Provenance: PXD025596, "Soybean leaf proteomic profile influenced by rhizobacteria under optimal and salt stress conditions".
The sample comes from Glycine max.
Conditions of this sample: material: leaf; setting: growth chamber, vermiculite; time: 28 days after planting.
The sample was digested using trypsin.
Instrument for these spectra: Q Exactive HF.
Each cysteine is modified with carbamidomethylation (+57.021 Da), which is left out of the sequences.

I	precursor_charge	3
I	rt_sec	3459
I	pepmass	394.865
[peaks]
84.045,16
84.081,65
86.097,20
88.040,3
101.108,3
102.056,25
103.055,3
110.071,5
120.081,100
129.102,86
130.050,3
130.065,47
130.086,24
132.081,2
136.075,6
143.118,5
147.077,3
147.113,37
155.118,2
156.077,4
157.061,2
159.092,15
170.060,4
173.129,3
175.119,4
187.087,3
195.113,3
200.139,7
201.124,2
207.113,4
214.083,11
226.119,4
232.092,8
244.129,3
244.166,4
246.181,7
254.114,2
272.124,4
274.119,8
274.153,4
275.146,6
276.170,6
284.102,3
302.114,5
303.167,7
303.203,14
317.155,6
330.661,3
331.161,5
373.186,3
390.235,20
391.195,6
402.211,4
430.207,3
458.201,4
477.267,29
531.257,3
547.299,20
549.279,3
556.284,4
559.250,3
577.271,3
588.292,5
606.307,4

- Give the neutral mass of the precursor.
  Multiplying (m/z − 1.00728) by 3 gives a neutral mass of 1181.573 Da.

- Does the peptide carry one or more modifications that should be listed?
  No reportable modification.

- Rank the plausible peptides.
  FKDWESSGVK [very strong]

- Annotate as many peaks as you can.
  immonium E-H2O 84.045
immonium K-NH3 84.081
immonium D 88.040
immonium K 101.108
immonium E 102.056
immonium F 120.081
y(1)-H2O 129.102
y(1)-NH3 130.086
y(1) 147.113
immonium W 159.092
int SSG-H2O 214.083
int SGV-H2O 226.119
int SSG 232.092
int SGV 244.129
y(2) 246.181
b(2) 276.170
y(3) 303.203
int SSGV 331.161
b(3)-H2O 373.186
y(4) 390.235
b(3) 391.195
int KDW 430.207
y(5) 477.267
a(4) 549.279
int KDWE 559.250
b(4) 577.271
y(6) 606.307

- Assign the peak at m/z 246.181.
  The m/z 246.181 peak is y(2), meaning the last 2 residues (VK), charge 1+.

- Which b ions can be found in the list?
  b2, b3 and b4.

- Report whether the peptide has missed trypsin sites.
  n = 1; after K2.

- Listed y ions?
  y1, y2, y3, y4, y5 and y6.